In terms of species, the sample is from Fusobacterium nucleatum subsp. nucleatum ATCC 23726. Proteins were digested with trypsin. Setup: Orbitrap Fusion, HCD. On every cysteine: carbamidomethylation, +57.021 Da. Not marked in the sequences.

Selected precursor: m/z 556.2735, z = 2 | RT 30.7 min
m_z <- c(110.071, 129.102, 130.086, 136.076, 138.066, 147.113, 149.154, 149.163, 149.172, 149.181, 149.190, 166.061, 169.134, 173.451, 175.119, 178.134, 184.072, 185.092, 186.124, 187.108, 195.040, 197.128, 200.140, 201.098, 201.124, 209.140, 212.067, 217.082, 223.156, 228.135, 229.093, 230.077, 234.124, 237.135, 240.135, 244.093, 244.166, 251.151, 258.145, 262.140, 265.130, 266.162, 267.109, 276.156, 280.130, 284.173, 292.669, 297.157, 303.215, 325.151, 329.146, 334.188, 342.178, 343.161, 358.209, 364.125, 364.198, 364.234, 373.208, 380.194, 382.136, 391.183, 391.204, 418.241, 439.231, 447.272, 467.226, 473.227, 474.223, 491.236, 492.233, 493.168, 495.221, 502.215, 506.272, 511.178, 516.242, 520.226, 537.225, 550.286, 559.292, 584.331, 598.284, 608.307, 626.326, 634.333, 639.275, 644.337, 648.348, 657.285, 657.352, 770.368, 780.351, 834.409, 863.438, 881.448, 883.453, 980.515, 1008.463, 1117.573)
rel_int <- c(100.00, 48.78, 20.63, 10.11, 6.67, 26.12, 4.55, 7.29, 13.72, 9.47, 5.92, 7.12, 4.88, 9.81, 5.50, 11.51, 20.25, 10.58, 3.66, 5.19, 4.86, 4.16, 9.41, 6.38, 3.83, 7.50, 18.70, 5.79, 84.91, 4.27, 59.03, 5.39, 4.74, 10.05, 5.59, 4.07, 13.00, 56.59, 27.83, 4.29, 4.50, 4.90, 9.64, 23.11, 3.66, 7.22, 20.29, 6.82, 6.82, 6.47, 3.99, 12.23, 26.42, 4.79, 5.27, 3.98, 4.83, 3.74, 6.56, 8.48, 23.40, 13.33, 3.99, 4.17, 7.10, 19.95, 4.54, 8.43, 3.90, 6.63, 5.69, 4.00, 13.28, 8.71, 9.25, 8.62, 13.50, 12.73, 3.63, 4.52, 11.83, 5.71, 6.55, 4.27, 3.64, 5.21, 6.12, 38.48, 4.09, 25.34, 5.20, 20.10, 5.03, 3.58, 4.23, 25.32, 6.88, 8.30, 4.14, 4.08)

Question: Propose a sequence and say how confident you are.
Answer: NNIIHEN[Deamidated]EK (confidence 0.99)

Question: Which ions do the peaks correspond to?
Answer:
| m/z | ion |
|---|---|
| 110.071 | imm H |
| 129.102 | y1-H2O |
| 130.086 | y1-NH3 |
| 147.113 | y1 |
| 201.098 | a2 |
| 212.067 | b2-NH3 |
| 229.093 | b2 |
| 258.145 | y2-H2O |
| 276.156 | y2 |
| 325.151 | b3-NH3 |
| 329.146 | y5²⁺ |
| 342.178 | b3 |
| 364.125 | int HEN[Deamidated]-H2O |
| 364.234 | int IIH |
| 380.194 | int IHE |
| 382.136 | int HEN[Deamidated] |
| 391.183 | y3 |
| 495.221 | int IHEN[Deamidated] |
| 502.215 | y4-H2O |
| 511.178 | int HEN[Deamidated]E |
| 520.226 | y4 |
| 639.275 | y5-H2O |
| 657.285 | y5 |
| 770.368 | y6 |
| 883.453 | y7 |

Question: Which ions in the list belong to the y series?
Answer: y1, y2, y3, y4, y5, y6 and y7.